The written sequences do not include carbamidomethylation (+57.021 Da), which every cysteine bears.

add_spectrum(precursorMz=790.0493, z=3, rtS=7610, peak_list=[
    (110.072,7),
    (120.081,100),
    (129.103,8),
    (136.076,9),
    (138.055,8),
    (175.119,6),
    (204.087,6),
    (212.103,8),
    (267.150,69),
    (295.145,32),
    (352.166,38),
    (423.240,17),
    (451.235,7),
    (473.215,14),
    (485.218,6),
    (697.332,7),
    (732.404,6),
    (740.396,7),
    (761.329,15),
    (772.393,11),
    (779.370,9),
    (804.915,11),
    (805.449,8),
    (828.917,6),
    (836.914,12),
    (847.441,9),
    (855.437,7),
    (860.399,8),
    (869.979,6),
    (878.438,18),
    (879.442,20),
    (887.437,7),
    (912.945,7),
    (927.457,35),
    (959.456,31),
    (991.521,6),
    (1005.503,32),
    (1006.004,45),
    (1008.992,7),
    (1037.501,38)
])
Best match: FFGVCTEGRPLLMVFEYM[Oxidation]R
Match confidence: high, 99%
Formula: C108H162N26O28S3
Precursor error: +2.0 ppm
Matched intensity: 76%
Backbone bonds with an ion: 9 of 18
Order taken from the database: E7-M13, F15-E16, Y17-M18
Assigned peaks:
y1 +R	175.119
y3 +YM[Oxidation]	485.218
y5 +FE	761.329
y6 +V	860.399
y13(2+)	828.917
y14(2+) +T	879.442
y15(2+) +C	959.456
y16(2+) +V	1008.992
y17(2+) +G	1037.501
b2 +FF	295.145
b3 +G	352.166
b4 +V	451.235
y5-CH4SO	697.332
y14-CH4SO(2+)	847.441
y15-CH4SO(2+)	927.457
y17-CH4SO(2+)	1005.503
a2	267.150
a4	423.240
Imm-F	120.081
Imm-Y	136.076
y17-CH4SO(2+) iso1	1006.004

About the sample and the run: This one is from Homo sapiens. The study follows nerve growth factor (NGF)-induced TrkA signaling over time in human neuroblastoma SH-SY5Y cells with tetracycline-inducible TrkA expression. Triple SILAC-labelled cells were stimulated with NGF for different times and analysed at the phosphoproteome, interactome and proteome level, in biological replicates. Each run mixes three time points, one per SILAC label. Conditions of this sample: strain: SH-SY5Y; material: cells; genotype: tetracycline-inducible TrkA expression, induced; treatment: NGF, unstimulated control (SILAC mix); method: Q Exactive, triple SILAC labelling; extract: TrkA interactome pull-down; silac time points: 0, 5, 10 min. Protease: trypsin. For these spectra the fragmentation method was HCD.